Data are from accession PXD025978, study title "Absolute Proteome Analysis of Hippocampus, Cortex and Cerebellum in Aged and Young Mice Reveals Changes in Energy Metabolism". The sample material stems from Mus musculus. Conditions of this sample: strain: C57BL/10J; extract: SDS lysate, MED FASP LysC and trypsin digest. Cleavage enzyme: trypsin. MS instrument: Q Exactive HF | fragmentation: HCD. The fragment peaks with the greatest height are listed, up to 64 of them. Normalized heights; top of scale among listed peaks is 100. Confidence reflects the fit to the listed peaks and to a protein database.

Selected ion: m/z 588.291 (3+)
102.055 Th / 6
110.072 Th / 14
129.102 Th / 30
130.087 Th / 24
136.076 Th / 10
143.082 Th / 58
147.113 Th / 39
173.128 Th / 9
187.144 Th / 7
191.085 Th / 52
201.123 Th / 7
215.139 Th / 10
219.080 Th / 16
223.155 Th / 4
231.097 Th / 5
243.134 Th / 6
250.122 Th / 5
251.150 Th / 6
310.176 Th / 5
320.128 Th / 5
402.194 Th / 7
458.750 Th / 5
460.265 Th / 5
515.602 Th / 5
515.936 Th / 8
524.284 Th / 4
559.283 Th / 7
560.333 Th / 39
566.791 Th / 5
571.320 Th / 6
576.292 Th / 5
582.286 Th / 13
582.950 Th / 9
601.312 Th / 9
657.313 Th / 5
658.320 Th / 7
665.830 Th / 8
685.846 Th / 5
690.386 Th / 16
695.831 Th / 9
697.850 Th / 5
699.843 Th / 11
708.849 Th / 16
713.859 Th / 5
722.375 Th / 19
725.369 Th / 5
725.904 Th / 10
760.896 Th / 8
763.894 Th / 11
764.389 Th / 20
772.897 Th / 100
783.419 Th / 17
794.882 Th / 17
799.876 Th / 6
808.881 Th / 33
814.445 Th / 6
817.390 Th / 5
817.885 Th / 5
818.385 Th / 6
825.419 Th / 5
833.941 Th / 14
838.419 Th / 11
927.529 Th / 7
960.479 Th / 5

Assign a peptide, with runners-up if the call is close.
{"SMTLEIREGRGCGPEK": 0.99}

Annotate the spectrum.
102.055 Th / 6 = immonium E
110.072 Th / 14 = ?
129.102 Th / 30 = y1-H2O
130.087 Th / 24 = y1-NH3
136.076 Th / 10 = ?
143.082 Th / 58 = ?
147.113 Th / 39 = y1
173.128 Th / 9 = ?
187.144 Th / 7 = int(TL-CO)
191.085 Th / 52 = a2
201.123 Th / 7 = ?
215.139 Th / 10 = int(TL)
219.080 Th / 16 = b2
223.155 Th / 4 = ?
231.097 Th / 5 = ?
243.134 Th / 6 = int(LE)
250.122 Th / 5 = ?
251.150 Th / 6 = ?
310.176 Th / 5 = ?
320.128 Th / 5 = b3
402.194 Th / 7 = y8++
458.750 Th / 5 = ?
460.265 Th / 5 = ?
515.602 Th / 5 = y14+++
515.936 Th / 8 = y14+++ iso1
524.284 Th / 4 = ?
559.283 Th / 7 = y15+++
560.333 Th / 39 = ?
566.791 Th / 5 = ?
571.320 Th / 6 = ?
576.292 Th / 5 = ?
582.286 Th / 13 = parent-H2O+++
582.950 Th / 9 = ?
601.312 Th / 9 = y11++
657.313 Th / 5 = y12-NH3++
658.320 Th / 7 = b12-H2O++
665.830 Th / 8 = y12++
685.846 Th / 5 = ?
690.386 Th / 16 = ?
695.831 Th / 9 = b13++
697.850 Th / 5 = ?
699.843 Th / 11 = ?
708.849 Th / 16 = ?
713.859 Th / 5 = y13-NH3++
722.375 Th / 19 = y13++
725.369 Th / 5 = ?
725.904 Th / 10 = ?
760.896 Th / 8 = ?
763.894 Th / 11 = y14-H2O++
764.389 Th / 20 = y14-NH3++
772.897 Th / 100 = y14++
783.419 Th / 17 = ?
794.882 Th / 17 = ?
799.876 Th / 6 = b15-H2O++
808.881 Th / 33 = b15++
814.445 Th / 6 = ?
817.390 Th / 5 = ?
817.885 Th / 5 = ?
818.385 Th / 6 = ?
825.419 Th / 5 = ?
833.941 Th / 14 = ?
838.419 Th / 11 = y15++
927.529 Th / 7 = ?
960.479 Th / 5 = b8